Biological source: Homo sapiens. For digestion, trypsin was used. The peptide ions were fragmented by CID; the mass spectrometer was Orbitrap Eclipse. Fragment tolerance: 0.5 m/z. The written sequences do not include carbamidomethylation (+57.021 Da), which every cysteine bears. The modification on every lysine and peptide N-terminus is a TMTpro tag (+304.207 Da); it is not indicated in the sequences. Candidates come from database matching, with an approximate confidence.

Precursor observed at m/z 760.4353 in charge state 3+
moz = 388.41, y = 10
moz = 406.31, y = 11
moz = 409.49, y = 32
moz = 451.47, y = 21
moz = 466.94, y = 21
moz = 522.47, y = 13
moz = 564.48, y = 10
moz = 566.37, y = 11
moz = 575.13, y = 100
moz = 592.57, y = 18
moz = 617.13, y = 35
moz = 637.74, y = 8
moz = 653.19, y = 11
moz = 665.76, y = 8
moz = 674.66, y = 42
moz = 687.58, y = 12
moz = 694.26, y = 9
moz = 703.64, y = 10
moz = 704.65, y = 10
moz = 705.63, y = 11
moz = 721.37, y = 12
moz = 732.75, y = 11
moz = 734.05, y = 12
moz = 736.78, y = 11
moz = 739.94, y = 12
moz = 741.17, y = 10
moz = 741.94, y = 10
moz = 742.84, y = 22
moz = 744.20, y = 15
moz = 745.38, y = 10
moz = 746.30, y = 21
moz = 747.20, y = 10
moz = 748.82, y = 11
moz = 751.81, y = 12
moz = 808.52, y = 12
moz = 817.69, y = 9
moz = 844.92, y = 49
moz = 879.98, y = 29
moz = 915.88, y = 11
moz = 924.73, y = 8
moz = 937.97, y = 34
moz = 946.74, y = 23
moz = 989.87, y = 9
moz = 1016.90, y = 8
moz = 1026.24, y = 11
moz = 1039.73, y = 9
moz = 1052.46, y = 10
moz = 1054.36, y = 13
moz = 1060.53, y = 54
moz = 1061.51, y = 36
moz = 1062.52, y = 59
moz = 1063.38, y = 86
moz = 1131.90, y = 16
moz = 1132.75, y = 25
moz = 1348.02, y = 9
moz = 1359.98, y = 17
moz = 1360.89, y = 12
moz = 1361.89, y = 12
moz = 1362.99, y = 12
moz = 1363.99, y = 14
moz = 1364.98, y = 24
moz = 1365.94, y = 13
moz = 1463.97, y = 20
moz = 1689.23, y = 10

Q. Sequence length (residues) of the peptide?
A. The peptide has 14 residues.

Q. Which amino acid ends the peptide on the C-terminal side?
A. The residue is lysine (K).

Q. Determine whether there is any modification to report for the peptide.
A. No reportable modification.

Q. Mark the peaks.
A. {"406.31": "b1", "409.49": "y4^2", "451.47": "y1", "466.94": "y5^2", "564.48": "a2", "575.13": "y7^2", "592.57": "b2", "617.13": "b8^2", "665.76": "b9-H2O^2", "674.66": "b9^2", "687.58": "y3-NH3", "704.65": "y3", "736.78": "y10-H2O^2", "817.69": "y4", "844.92": "y12^2", "937.97": "y13^2", "1016.90": "b6", "1131.90": "b7", "1348.02": "b9"}

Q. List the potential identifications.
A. TWPTIIDTDDLPRK
Probability correct: 99%

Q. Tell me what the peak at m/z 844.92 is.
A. That peak, m/z 844.92, is y12^2: the last 12 residues (PTIIDTDDLPRK), charge 2+.

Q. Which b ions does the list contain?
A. b1, b2, b6, b7, b8 and b9.

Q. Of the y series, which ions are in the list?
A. y1, y3, y4, y5, y7, y12 and y13.